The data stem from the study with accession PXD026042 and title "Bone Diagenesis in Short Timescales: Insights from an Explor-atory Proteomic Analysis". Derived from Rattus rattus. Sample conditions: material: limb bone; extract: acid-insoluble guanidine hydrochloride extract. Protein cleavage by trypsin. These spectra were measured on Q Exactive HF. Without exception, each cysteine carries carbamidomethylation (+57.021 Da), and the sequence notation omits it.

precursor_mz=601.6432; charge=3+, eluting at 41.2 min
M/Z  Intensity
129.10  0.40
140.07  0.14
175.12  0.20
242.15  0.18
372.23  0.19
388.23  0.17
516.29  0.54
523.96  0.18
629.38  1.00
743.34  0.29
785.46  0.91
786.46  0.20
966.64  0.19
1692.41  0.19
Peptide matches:
- KGDVNDNFQGVLQNVR [probable]
Theoretical neutral mass: 1801.9071 Da
Mass error: +0.4 ppm
Explained intensity: 69%
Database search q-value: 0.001
Specificity: one end was not made by the enzyme
Stretches of unproven order: K1-N7, F8-Q9, G10-V11, N14-V15
Annotated peaks:
175.12	y1 +R
388.23	y3 +NV
516.29	y4 +Q
629.38	y5 +L
785.46	y7 +GV
743.34	b7
242.15	int(LQ)